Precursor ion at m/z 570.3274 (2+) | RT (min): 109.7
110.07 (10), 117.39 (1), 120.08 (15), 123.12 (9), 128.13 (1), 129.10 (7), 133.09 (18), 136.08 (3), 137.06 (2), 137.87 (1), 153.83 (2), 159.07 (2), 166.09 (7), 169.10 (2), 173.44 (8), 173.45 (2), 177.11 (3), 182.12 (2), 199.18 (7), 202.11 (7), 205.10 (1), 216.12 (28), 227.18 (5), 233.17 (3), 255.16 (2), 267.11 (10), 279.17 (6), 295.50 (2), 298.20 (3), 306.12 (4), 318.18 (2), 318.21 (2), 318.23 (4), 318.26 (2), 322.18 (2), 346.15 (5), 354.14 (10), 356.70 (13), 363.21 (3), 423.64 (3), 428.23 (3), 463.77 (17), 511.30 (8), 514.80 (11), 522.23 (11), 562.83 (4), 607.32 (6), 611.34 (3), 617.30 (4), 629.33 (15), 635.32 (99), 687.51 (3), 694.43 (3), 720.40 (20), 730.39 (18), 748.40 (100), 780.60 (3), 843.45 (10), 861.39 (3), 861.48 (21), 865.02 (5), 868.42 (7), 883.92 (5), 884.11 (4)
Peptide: HESPALILLF
Probability correct: 0.99
Modified residues: none
Error: +1.4 ppm
Matched intensity: 58%
Cleavages seen: 7 of 9
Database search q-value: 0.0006
Source protein: Protein lifeguard 4 (TMBIM4, Q9HC24)
Taxon: Homo sapiens
Neutral mass: 1138.640 Da
Peak identities:
| m/z | ion |
|---|---|
| 110.07 | imm(H) |
| 120.08 | imm(F) |
| 166.09 | y1 |
| 169.10 | int(PA) |
| 199.18 | int(LI-CO) |
| 227.18 | int(LI) |
| 267.11 | b2 |
| 279.17 | y2 |
| 354.14 | b3 |
| 522.23 | b5 |
| 607.32 | a6 |
| 617.30 | b6-H2O |
| 635.32 | b6 |
| 720.40 | a7 |
| 730.39 | b7-H2O |
| 748.40 | b7 |
| 861.48 | b8 |

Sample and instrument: Source organism: Homo sapiens. Sample preparation did not include digestion with a protease. What were the spectra measured on? Orbitrap Fusion.